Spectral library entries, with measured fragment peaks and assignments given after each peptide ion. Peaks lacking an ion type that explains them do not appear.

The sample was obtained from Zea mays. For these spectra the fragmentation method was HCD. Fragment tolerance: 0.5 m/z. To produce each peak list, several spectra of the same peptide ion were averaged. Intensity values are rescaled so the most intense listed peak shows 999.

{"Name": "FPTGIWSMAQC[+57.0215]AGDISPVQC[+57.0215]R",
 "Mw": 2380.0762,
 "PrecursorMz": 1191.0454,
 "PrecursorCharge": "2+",
 "masses": [159.1, 175.1, 217.2, 245.3, 335.3, 346.2, 375.4, 385.3, 403.3, 446.3, 463.3, 488.4, 498.4, 516.4, 517.4, 642.4, 643.5, 659.5, 660.5, 674.4, 702.5, 703.4, 729.5, 746.5, 747.5, 771.5, 789.5, 859.6, 860.6, 902.5, 920.6, 974.6, 975.6, 991.6, 1031.6, 1032.6, 1102.6, 1103.7, 1117.9, 1119.6, 1182.4, 1245.6, 1262.7, 1263.7, 1372.7, 1373.7, 1374.7, 1390.8, 1391.7, 1461.8, 1462.7, 1592.8, 1593.8, 1679.8, 1680.8, 1865.8, 1866.8],
 "heights": [175, 159, 136, 143, 204, 107, 89, 128, 314, 82, 270, 786, 106, 353, 114, 259, 82, 970, 321, 248, 258, 122, 120, 947, 328, 98, 147, 999, 359, 103, 118, 205, 99, 100, 632, 257, 519, 262, 115, 113, 105, 95, 692, 450, 99, 270, 168, 481, 331, 849, 520, 370, 337, 686, 590, 454, 478],
 "ion": ["imm(W)", "y1+", "a2+", "b2+", "y2+", "b3+", "a4+", "b4-H2O+", "b4+", "y3-NH3+", "y3+", "a5+", "b5-H2O+", "b5+", "b5+ 13C", "y5-NH3+", "y5-NH3+ 13C", "y5+", "y5+ 13C", "a6+", "b6+", "b6+ 13C", "y6-NH3+", "y6+", "y6+ 13C", "b7-H2O+", "b7+", "y7+", "y7+ 13C", "b8-H2O+", "b8+", "y8+", "y8+ 13C", "b9+", "y9+", "y9+ 13C", "y10+", "y10+ 13C", "y20++", "b10+", "precursor-H2O++", "y11-NH3+", "y11+", "y11+ 13C", "y12-H2O+", "y12-NH3+", "y12-NH3+ 13C", "y12+", "y12+ 13C", "y13+", "y13+ 13C", "y14+", "y14+ 13C", "y15+", "y15+ 13C", "y16+", "y16+ 13C"]}
Assignment confidence: high, 99%

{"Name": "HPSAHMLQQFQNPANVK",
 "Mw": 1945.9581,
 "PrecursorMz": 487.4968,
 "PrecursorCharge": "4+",
 "masses": [264.9, 360.3, 365.3, 387.7, 393.3, 530.3, 625.4, 642.5, 643.4, 661.4, 662.4, 746.5, 753.5, 756.5, 774.5, 775.5, 902.5],
 "heights": [659, 545, 240, 823, 323, 999, 212, 961, 484, 555, 185, 234, 273, 268, 746, 322, 481],
 "ion": ["y5++", "y3+", "a4+", "b7++", "b4+", "b5+", "y6-NH3+", "y6+", "y6+ 13C", "b6+", "b6+ 13C", "a7+", "y7-NH3+", "b7-H2O+", "b7+", "b7+ 13C", "b8+"]}
Assignment confidence: high, 99%

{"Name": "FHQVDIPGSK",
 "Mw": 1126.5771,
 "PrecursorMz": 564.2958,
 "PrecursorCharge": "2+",
 "masses": [147.2, 216.2, 234.2, 257.2, 285.2, 291.2, 370.3, 388.3, 389.3, 395.2, 396.3, 413.3, 414.3, 491.0, 501.4, 502.4, 512.4, 610.4, 616.4, 617.4, 627.4, 628.4, 715.5, 716.5, 723.4, 740.5, 741.5, 825.6, 826.5, 827.5, 843.6, 844.5],
 "heights": [98, 52, 97, 226, 982, 85, 96, 999, 132, 24, 35, 265, 41, 398, 229, 36, 36, 21, 102, 25, 120, 28, 218, 53, 22, 102, 27, 95, 208, 44, 383, 98],
 "ion": ["y1+", "y2-H2O+", "y2+", "a2+", "b2+", "y3+", "y4-H2O+", "y4+", "y4+ 13C", "b3-H2O+", "b3-NH3+", "b3+", "b3+ 13C", "y9++", "y5+", "y5+ 13C", "b4+", "b5-NH3+", "y6+", "y6+ 13C", "b5+", "b5+ 13C", "y7+", "y7+ 13C", "b6-NH3+", "b6+", "b6+ 13C", "y8-H2O+", "y8-NH3+", "y8-NH3+ 13C", "y8+", "y8+ 13C"]}
Assignment confidence: high, 99%

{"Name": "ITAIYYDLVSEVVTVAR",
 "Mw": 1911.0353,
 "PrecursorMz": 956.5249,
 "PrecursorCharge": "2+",
 "masses": [175.1, 187.1, 197.2, 215.2, 229.3, 246.2, 286.2, 328.3, 345.3, 371.3, 399.4, 446.3, 447.4, 527.4, 534.4, 544.4, 545.4, 546.4, 562.4, 594.4, 626.4, 644.5, 645.5, 773.5, 774.6, 822.5, 840.6, 860.6, 861.6, 959.6, 960.6, 1072.7, 1073.7, 1169.7, 1187.8, 1188.7, 1332.9, 1350.8, 1351.8, 1513.9, 1514.9, 1627.0, 1628.0, 1698.0, 1699.1],
 "heights": [157, 69, 601, 120, 62, 118, 398, 62, 72, 295, 156, 239, 63, 40, 75, 46, 175, 78, 71, 61, 63, 261, 91, 228, 101, 68, 65, 999, 421, 688, 373, 527, 307, 41, 716, 457, 39, 892, 705, 816, 795, 88, 84, 59, 56],
 "ion": ["y1+", "a2+", "b2-H2O+", "b2+", "y2-NH3+", "y2+", "b3+", "y3-NH3+", "y3+", "a4+", "b4+", "y4+", "y4+ 13C", "y5-H2O+", "a5+", "b5-H2O+", "y5+", "y5+ 13C", "b5+", "y11++", "y6-H2O+", "y6+", "y6+ 13C", "y7+", "y7+ 13C", "b7-H2O+", "b7+", "y8+", "y8+ 13C", "y9+", "y9+ 13C", "y10+", "y10+ 13C", "y11-H2O+", "y11+", "y11+ 13C", "y12-H2O+", "y12+", "y12+ 13C", "y13+", "y13+ 13C", "y14+", "y14+ 13C", "y15+", "y15+ 13C"]}
Assignment confidence: high, 99%

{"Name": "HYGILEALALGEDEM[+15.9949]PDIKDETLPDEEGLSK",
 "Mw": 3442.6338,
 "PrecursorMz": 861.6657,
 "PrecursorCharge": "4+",
 "masses": [234.2, 301.2, 357.3, 404.4, 437.8, 449.4, 471.3, 485.0, 533.4, 584.5, 662.4, 663.4, 713.5, 714.5, 726.6, 756.5, 766.6, 777.5, 784.5, 785.5, 874.5, 875.5, 893.7, 897.6, 940.6, 967.1, 968.6, 969.6, 987.6, 988.6, 1031.7, 1081.6, 1082.6, 1138.6, 1153.8, 1182.3, 1238.9, 1332.7, 1460.8, 1785.9],
 "heights": [96, 80, 111, 122, 165, 214, 164, 203, 101, 125, 167, 84, 335, 107, 72, 109, 82, 97, 999, 494, 818, 337, 303, 398, 96, 107, 817, 356, 113, 83, 126, 152, 82, 69, 172, 626, 153, 113, 88, 78],
 "ion": ["y2+", "b2+", "b6++", "y4+", "y8++", "b8++", "b4+", "b9++", "y5+", "b5+", "y6+", "y6+ 13C", "b6+", "b6+ 13C", "y19+++", "b14++ or a7+", "b7-H2O+", "y7+", "b7+", "b7+ 13C", "y8+", "y8+ 13C", "y16++", "b8+", "a9+", "y17++", "b9+", "b9+ 13C", "y9+", "y9+ 13C", "y18++", "b10+", "b10+ 13C", "b11+", "y20++", "y21++", "y22++", "y12+", "y13+", "y16+"]}
Assignment confidence: high, 99%